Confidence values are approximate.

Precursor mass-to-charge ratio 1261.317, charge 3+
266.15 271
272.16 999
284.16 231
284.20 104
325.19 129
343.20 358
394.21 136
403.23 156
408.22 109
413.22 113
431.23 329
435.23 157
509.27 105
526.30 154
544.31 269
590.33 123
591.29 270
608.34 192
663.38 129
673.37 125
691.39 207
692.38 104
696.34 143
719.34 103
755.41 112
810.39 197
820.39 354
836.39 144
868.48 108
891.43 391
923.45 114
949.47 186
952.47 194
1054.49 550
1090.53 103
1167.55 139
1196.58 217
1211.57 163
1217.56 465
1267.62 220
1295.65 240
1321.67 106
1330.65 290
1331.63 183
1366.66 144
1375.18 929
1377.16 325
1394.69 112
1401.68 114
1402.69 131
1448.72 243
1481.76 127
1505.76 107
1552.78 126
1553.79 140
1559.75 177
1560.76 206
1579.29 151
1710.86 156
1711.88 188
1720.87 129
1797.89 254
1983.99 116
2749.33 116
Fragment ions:
- 435.23: y3
- 696.34: y5
- 810.39: y6
- 923.45: y7
- 1196.58: y9
- 1295.65: y10
- 1481.76: y12
- 1552.78: y13
- 1710.86: y15
- 1797.89: y16
- 2749.33: y24
- 1375.18: y24^2
- 1448.72: y25^2
- 272.16: b3
- 343.20: b4
- 1366.66: y24-17^2
- 1711.88: y30-17^2
- 325.19: b4-18
- 509.27: b6-18
- 608.34: b7-18
- 755.41: b8-18
- 868.48: b9-18
- 266.15: int PSV-18
- 284.16: int PSV
- 431.23: int PSVF
- 544.31: int PSVFI
- 1553.79: y13+i
ID: TVAAPSVFIFPPSDEQLK[+57.0215]SGTASVVC[+57.0215]LLNNFYPR (speculative) / TVAAPSVFIFPPSD[+57.0215]EQLKSGTASVVC[+57.0215]LLNNFYPR (speculative)
Same sequence; the site is what is uncertain.

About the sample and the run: The sample derives from Homo sapiens. Conditions of this sample: material: wound fluid; clinical group: fingertip amputation wound; treatment: silicone finger cap. The protease used was trypsin. Instrument: Q Exactive HF.